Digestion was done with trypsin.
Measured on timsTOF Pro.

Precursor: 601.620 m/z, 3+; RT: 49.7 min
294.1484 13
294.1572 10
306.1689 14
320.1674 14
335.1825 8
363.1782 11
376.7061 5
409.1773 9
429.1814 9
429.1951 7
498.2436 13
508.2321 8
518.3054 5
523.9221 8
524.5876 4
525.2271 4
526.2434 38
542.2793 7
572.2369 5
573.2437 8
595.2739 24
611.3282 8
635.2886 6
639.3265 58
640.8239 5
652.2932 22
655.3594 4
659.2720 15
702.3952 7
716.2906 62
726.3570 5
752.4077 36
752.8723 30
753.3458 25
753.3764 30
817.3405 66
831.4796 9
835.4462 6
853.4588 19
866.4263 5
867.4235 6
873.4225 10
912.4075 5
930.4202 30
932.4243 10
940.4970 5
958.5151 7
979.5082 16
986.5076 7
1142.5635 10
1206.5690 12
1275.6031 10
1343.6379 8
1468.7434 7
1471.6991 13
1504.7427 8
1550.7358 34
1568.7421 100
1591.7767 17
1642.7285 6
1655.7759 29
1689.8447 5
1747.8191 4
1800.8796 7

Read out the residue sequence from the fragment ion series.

Neutral mass 1801.838 Da (precursor m/z 601.620, 3+).

With water plus a proton (19.018) as the starting point, the y ladder from the C-terminus reads:
y2 294.1484: +275.1306 = possibly F + Q, or K + M(+15.99) (order not shown)
y3 409.1773: +115.0289 = D
y4 572.2369: +163.0596 = Y
y5 659.2720: +87.0351 = S
y6 716.2906: +57.0186 = G
y7 817.3405: +101.0499 = T
y8 930.4202: +113.0797 = L/I
y10 1206.5690: +276.1488 = possibly L/I + Y (order not shown)
y11 1343.6379: +137.0689 = H
y? 1471.6991: +128.0612 = possibly Q, or A + G (order not shown)
y? 1568.7421: +97.0430 = P
y? 1655.7759: +87.0338 = S
Whole peptide (MH+) minus the last y ion: 147.07 = F

The b series is read from the N-terminus and starts from a proton (1.007):
b? 873.4225: +872.4152 = a gap of unknown composition
b? 986.5076: +113.0851 = L/I

From these steps alone: FSP(128.0612 Da)H(276.1488 Da)LTGSYD(275.1306 Da). L stands for leucine or isoleucine, which have the same mass.

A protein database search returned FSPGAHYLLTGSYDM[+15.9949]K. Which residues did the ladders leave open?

128.0612 Da is GA, whose residues add up to 128.059.
276.1488 Da is YL, whose residues add up to 276.147.
275.1306 Da is M[+15.9949]K, whose residues add up to 275.130.
Whole peptide: calculated 1801.835 Da, measured 1801.838.

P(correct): 99%
Matched peaks: 294.15 [y2], 409.18 [y3], 572.24 [y4], 659.27 [y5], 716.29 [y6], 817.34 [y7], 930.42 [y8], 1206.57 [y10], 1343.64 [y11], 1471.70 [y13], 1568.74 [y14], 1655.78 [y15], 873.42 [b8], 986.51 [b9], 652.29 [y6-CH4SO], 753.35 [y7-CH4SO], 866.43 [y8-CH4SO], 912.41 [y8-H2O], 979.51 [y9-CH4SO], 595.27 [y10-NH3++], 1504.74 [y14-CH4SO], 1550.74 [y14-H2O], 1591.78 [y15-CH4SO], 958.52 [a9], 363.18 [int(PGAH)], 526.24 [int(PGAHY)], 639.33 [int(PGAHYL)]